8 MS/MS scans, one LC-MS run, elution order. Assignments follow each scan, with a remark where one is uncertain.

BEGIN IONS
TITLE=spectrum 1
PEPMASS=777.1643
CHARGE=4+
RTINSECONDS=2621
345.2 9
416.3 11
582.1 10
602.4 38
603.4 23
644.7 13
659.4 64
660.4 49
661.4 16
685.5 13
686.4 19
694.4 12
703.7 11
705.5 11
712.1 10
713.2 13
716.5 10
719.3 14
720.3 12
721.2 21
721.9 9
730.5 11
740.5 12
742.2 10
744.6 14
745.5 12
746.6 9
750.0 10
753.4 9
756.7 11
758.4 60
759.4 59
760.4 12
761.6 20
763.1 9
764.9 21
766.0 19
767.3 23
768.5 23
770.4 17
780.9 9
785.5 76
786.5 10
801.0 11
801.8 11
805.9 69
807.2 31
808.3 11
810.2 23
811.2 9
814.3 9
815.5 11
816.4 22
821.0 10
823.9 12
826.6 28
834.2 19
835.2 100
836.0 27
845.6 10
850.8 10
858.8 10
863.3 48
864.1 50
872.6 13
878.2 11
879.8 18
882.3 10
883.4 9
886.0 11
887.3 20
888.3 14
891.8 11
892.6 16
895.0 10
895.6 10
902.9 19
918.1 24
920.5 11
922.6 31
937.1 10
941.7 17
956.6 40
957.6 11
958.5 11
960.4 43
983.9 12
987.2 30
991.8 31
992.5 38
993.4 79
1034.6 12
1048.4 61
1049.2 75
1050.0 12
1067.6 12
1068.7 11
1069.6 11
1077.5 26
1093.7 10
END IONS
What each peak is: 993.4 b20(2+), 807.2 y7, 987.2 b29(3+), 713.2 b7, 1034.6 y9, 823.9 b16(2+), 920.5 y8, 808.3 y7 M+1, 1093.7 b22(2+)
Assignment: K(fo)VGDALTLAVGHLDDLPGALSNLSDLHAHK - very weak; KVGDALT(fo)LAVGHLDDLPGALSNLSDLHAHK - very weak; KVGDALTLAVGHLDDLPGALS(fo)NLSDLHAHK - very weak; KVGDALTLAVGHLDDLPGALSNLS(fo)DLHAHK - very weak
Localization is not certain.

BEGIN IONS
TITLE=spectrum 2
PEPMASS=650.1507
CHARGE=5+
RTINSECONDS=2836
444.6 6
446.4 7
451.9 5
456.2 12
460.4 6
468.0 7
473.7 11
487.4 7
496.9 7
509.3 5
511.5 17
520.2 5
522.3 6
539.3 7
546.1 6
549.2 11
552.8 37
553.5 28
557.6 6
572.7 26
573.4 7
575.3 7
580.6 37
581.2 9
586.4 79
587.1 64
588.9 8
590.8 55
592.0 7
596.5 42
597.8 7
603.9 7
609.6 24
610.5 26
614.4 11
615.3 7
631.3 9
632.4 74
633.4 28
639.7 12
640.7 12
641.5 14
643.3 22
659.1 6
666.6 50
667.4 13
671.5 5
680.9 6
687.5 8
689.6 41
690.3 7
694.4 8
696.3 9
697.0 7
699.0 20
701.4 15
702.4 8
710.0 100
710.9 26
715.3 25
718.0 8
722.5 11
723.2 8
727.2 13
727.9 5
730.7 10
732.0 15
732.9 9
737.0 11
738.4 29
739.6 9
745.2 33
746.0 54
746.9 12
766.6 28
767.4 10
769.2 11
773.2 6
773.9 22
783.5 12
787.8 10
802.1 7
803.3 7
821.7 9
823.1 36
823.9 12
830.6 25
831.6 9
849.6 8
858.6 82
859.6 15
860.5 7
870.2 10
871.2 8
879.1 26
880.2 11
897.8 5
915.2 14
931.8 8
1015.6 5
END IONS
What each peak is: 710.0 y12(2+), 858.6 b18(2+), 586.4 y16(3+), 746.0 b15(2+), 666.6 y11(2+), 689.6 b14(2+), 552.8 y9(2+), 823.1 b17(2+), 879.1 y16(2+), 830.6 y15(2+), 915.2 b19(2+), 456.2 b5, 581.2 y4, 539.3 b6-H2O
Assignment: VGDALTLAVGHLDDLPGALSNLSDLHAHK(fo)LR - weak; VGDALTLAVGHLDDLPGALSNLS(fo)DLHAHKLR - very weak
Localization is not certain.

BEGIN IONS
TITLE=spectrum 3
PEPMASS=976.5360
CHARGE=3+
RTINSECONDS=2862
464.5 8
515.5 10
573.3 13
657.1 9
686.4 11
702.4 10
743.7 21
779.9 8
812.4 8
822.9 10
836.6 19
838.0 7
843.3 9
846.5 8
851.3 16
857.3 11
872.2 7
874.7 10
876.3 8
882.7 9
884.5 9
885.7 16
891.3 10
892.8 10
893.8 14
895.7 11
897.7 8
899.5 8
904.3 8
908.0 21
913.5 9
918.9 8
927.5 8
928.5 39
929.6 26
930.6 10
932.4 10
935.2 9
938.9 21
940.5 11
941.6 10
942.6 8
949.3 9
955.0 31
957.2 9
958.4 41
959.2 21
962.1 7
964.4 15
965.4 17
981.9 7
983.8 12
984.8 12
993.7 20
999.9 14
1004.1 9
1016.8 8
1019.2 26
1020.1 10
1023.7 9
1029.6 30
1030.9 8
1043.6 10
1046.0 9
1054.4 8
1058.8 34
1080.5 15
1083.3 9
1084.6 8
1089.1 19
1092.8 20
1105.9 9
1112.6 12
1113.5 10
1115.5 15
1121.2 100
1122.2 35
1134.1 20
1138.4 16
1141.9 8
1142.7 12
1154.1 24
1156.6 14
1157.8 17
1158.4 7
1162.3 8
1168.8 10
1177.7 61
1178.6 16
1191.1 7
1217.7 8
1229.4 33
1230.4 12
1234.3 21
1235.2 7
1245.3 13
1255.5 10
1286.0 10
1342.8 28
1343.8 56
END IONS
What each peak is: 928.5 y8, 1058.8 y19(2+), 1229.4 y22(2+), 1029.6 y9, 929.6 y8 M+1, 743.7 b13(2+), 908.0 y16(2+), 836.6 b15(2+), 1142.7 y10, 1112.6 b10, 702.4 y6, 1255.5 y11, 1113.5 b10 M+1, 1286.0 y23(2+), 882.7 b8, 1141.9 b21(2+)
Assignment: LKDINNIADDLLFEGLLTPEGTQIRK via the M+1 peak - very strong

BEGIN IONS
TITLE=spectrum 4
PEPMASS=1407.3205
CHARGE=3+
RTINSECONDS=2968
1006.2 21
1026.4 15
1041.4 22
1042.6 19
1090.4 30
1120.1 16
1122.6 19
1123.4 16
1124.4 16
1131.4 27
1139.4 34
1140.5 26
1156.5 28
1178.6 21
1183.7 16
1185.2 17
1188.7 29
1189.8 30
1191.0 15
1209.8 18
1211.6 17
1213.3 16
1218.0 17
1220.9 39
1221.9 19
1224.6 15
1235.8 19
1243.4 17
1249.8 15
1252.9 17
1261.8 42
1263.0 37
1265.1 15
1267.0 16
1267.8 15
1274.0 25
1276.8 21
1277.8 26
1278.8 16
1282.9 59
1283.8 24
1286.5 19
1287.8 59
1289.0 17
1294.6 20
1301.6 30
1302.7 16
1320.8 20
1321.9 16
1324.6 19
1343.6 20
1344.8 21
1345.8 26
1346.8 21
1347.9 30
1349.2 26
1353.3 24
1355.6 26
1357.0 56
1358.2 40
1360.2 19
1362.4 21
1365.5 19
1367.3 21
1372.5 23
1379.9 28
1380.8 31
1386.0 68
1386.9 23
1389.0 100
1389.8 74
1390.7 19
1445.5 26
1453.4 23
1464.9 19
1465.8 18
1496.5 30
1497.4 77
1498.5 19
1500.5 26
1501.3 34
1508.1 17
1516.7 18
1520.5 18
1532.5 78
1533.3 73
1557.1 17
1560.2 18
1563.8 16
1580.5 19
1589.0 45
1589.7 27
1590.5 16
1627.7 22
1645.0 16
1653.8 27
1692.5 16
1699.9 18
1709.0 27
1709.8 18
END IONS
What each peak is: 1389.0 y24(2+), 1532.5 y27(2+), 1282.9 y22(2+), 1589.0 y28(2+), 1301.6 y11, 1188.7 y10 or y20(2+), 1156.5 b10, 1589.7 b28(2+), 1453.4 y25(2+), 1302.7 y11 M+1, 1120.1 y19(2+), 1563.8 y13
Assignment: NADENELQEIASEPDSTHVYNVAEFDLM(ox)HTVVESLTR via the M+1 peak - moderate

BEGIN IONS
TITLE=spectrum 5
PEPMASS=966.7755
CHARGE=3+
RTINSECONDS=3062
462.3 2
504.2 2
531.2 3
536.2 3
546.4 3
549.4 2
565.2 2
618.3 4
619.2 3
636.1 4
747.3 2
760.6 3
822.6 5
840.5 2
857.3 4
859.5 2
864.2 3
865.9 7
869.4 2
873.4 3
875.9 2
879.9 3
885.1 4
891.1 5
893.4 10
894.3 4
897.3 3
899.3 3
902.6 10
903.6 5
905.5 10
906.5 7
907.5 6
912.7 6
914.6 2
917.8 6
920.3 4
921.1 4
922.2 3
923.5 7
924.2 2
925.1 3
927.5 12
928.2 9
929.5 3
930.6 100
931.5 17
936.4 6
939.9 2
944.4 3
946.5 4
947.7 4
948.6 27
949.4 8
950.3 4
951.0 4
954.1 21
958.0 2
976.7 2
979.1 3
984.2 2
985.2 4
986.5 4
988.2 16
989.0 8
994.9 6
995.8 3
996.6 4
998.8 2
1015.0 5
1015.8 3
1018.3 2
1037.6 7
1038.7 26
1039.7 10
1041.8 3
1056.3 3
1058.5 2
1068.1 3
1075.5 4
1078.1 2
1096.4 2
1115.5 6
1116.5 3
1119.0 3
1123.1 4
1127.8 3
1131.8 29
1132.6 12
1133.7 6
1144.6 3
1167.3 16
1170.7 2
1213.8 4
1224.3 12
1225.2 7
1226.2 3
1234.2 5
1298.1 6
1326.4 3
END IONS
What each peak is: 1131.8 y19(2+), 1038.7 y18(2+), 988.2 y17(2+), 1167.3 y20(2+), 1224.3 y21(2+), 905.5 b8-H2O, 928.2 y24(3+), 906.5 b8-H2O M+1, 923.5 b8, 565.2 b5, 747.3 y6
Assignment: DSTFNAWTGLNDINSEHTFLWTDGR via the M+1 peak - moderate

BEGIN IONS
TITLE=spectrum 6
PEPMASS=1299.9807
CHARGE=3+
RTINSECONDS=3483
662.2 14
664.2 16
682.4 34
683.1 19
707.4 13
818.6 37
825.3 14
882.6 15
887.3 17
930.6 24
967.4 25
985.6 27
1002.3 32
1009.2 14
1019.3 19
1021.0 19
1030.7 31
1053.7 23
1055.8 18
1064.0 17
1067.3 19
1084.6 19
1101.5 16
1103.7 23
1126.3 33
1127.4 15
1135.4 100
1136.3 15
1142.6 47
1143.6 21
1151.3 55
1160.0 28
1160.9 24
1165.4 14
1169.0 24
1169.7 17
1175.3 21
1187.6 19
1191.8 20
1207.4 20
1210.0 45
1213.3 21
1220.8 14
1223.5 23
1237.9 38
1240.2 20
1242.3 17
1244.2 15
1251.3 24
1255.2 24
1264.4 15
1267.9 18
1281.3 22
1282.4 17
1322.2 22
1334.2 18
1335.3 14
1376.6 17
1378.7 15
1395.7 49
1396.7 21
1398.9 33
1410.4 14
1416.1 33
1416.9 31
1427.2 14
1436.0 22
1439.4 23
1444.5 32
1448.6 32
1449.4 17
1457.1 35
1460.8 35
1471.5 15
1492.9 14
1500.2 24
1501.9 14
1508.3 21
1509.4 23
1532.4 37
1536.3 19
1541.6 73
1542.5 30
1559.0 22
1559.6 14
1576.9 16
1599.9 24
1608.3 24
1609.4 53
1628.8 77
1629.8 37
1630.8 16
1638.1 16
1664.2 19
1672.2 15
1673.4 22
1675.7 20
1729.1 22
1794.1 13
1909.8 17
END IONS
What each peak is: 1135.4 y20(2+), 1628.8 b13, 1541.6 y26(2+), 1395.7 y12, 1142.6 y29(3+), 1237.9 y10, 1629.8 b13 M+1, 682.4 y5, 1398.9 y24(2+), 1448.6 y25(2+), 1444.5 b25(2+), 1002.3 b8, 930.6 y16(2+), 1608.3 b28(2+), 1103.7 b19-H2O(2+), 1559.0 b27(2+) or y13, 1729.1 b30(2+), 1396.7 y12 M+1, 1508.3 b26(2+), 1191.8 y21(2+), 1334.2 y23(2+), 1909.8 b16, 1101.5 b9, 882.6 y7, 1672.2 b29(2+), 1378.7 y12-NH3 or b24-H2O(2+)
Assignment: DIEDETLWVEERLPLAQSVDYGTNLQTVQLFM(ox)K via the M+1 peak - very strong

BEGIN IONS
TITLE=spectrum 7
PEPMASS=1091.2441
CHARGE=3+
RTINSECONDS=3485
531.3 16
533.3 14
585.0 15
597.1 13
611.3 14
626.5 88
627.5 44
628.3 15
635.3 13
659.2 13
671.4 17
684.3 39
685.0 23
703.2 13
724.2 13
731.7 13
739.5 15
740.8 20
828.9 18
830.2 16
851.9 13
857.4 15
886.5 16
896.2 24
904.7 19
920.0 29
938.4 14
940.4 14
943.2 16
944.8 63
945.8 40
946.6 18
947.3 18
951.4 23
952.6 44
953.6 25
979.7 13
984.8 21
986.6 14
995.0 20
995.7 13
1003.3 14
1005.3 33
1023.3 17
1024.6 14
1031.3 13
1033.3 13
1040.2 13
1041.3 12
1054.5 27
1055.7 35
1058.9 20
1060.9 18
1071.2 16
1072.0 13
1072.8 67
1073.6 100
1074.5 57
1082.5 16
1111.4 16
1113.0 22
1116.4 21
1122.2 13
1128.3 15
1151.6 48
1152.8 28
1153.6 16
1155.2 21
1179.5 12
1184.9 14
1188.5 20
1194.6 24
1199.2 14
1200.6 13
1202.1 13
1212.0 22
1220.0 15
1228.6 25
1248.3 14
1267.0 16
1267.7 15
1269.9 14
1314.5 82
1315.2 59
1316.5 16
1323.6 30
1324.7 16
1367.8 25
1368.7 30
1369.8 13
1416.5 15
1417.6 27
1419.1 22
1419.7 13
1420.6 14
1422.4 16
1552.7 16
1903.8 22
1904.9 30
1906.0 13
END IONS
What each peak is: 626.5 y6, 1314.5 b25-H2O(2+) or b12-H2O, 627.5 y6 M+1, 952.6 b17(2+), 684.3 y14(2+), 1904.9 b17 M+1, 1367.8 y14, 1228.6 b11-NH3, 896.2 b16(2+), 1903.8 b17, 740.8 y15(2+), 1267.0 b24(2+), 1082.5 b10, 739.5 y7, 995.7 b9
Assignment: AAVLVQQWVSYSDTELIPAAC(cam)GATLPALGLR via the M+1 peak - moderate

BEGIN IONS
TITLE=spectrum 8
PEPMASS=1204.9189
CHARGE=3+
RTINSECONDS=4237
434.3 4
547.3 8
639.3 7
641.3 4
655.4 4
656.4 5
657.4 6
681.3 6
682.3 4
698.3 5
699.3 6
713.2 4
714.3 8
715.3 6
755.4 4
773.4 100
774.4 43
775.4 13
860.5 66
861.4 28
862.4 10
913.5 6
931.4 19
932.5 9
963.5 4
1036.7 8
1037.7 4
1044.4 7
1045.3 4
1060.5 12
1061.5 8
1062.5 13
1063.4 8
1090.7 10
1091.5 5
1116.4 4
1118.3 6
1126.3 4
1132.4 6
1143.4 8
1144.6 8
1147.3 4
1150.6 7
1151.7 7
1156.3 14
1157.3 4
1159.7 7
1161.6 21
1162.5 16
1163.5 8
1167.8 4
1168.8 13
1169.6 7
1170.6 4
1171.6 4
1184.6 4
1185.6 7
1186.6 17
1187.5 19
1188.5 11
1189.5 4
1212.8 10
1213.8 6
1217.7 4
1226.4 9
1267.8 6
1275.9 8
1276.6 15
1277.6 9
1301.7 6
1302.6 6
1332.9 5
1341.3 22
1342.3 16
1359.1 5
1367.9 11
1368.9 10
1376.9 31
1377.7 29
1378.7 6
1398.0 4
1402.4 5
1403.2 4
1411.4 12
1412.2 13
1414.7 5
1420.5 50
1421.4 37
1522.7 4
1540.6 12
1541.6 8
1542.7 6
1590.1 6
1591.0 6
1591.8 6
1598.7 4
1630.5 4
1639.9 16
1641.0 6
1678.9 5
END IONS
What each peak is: 773.4 y6, 860.5 y7, 1420.5 b26(2+), 774.4 y6 M+1, 1376.9 b25(2+), 861.4 y7 M+1, 1341.3 b24(2+), 1161.6 b10, 931.4 y8, 1162.5 b10 M+1, 1276.6 b11 or b23(2+), 1156.3 b21(2+), 1168.8 y21(2+), 1062.5 b9, 1540.6 b13, 1411.4 b26-H2O(2+), 1060.5 y9, 1367.9 b25-H2O(2+), 1188.5 y10, 1090.7 b20-H2O(2+), 1212.8 b22(2+), 932.5 y8 M+1, 1226.4 y22(2+), 1541.6 b13 M+1, 1063.4 b9 M+1, 547.3 y4, 1036.7 y19(2+), 1061.5 y9 M+1, 1275.9 y23(2+), 1301.7 y11, 913.5 y8-H2O, 1302.6 y11 M+1, 1118.3 y20(2+), 1414.7 y12, 755.4 y6-H2O, 434.3 y3, 1522.7 b13-H2O, 963.5 b8, 1189.5 y10 M+1
Assignment: SLSEEC(cam)QEVVDTYGSSILSLLLQEASPELVC(cam)R via the M+1 peak - strong

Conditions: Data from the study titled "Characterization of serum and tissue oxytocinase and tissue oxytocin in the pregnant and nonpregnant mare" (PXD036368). The sample under study is from Equus caballus. The protein sample was treated with trypsin for digestion. Tandem mass spectra were obtained on Orbitrap Fusion. The fragment scans are low resolution (about ±0.5 m/z).